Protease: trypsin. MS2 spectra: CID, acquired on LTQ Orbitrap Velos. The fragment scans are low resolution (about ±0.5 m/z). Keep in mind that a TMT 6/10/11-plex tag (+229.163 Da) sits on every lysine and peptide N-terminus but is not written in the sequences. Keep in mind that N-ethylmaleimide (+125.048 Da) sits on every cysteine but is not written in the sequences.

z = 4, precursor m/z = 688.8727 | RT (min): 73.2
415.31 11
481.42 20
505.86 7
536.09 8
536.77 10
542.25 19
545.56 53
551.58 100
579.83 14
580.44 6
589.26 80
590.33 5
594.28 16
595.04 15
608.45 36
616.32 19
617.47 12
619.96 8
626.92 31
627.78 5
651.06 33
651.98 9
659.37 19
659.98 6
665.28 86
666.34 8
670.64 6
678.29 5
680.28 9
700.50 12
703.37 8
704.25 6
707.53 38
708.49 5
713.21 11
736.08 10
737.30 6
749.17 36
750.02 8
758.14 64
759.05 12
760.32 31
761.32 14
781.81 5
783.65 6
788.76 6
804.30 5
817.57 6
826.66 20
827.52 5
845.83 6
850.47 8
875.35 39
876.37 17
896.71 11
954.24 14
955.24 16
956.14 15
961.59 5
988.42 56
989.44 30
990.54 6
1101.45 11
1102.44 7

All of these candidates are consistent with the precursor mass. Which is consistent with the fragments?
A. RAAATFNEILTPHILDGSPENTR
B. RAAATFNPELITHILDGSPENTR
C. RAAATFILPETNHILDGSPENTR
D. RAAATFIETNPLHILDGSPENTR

Candidate B.

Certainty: confident
Ions assigned: [(551.58, "b13^3+ or y10^2+"), (665.28, "b16^3+"), (589.26, "b14^3+"), (758.14, "b12^2+"), (988.42, "y9"), (875.35, "y8"), (707.53, "b11^2+"), (651.06, "b10^2+"), (626.92, "b15^3+"), (760.32, "y7"), (989.44, "y9 isotope"), (826.66, "b13^2+ or b21^3+"), (481.42, "b7^2+"), (616.32, "y5"), (876.37, "y8 isotope"), (594.28, "b9^2+"), (761.32, "y7 isotope"), (700.50, "b5"), (1101.45, "y10"), (896.71, "y16^2+"), (703.37, "y6"), (619.96, "y11^2+"), (1102.44, "y10 isotope"), (670.64, "y12^2+"), (961.59, "b7")]